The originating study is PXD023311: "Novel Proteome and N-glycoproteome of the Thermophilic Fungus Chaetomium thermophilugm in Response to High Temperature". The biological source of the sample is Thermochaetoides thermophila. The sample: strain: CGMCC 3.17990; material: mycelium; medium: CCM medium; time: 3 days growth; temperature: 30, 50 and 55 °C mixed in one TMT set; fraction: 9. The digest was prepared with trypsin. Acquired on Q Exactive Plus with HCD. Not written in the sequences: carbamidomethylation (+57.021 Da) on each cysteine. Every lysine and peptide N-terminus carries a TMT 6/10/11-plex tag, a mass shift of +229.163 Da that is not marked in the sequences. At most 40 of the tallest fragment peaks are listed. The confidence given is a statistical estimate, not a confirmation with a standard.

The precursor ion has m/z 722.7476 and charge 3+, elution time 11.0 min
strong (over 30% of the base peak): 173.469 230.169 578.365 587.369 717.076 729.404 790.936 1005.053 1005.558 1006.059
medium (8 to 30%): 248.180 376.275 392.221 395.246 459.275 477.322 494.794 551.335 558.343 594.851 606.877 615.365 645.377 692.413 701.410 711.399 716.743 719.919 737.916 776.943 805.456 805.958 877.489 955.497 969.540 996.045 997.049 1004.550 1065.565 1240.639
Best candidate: SKDAQLSTANNTTK
Estimated confidence: 98%
Molecular formula: C83[13C]12H163N22[15N]3O31 | Calculated monoisotopic mass: 2165.2260 Da | Precursor mass error: -2.3 ppm | Intensity explained: 37% | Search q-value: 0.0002 | Protein match: Putative ARF guanyl-nucleotide exchange factor (CTHT_0049050, G0SB64) | Location: 402-415 | Precursor neutral mass: 2165.221 Da | Order not fixed by the main ion series: S1-D3, A4-Q5, A9-N10
Fragment assignments:
230.17 → cleaved tag
376.28 → y1
395.25 → b3++
477.32 → y2
494.79 → b5++
551.34 → b6++
578.37 → y3
594.85 → b7++
645.38 → b8++
692.41 → y4
716.74 → parent-H2O+++
717.08 → parent-NH3+++
729.40 → b10-NH3++
737.92 → b10++
877.49 → y6
1065.57 → y8
Looks chimeric with: TQVGNPEGPNKPNK [z=3] - b2 459.28, b3 558.34, y3 587.37, b4 615.37, b7 955.50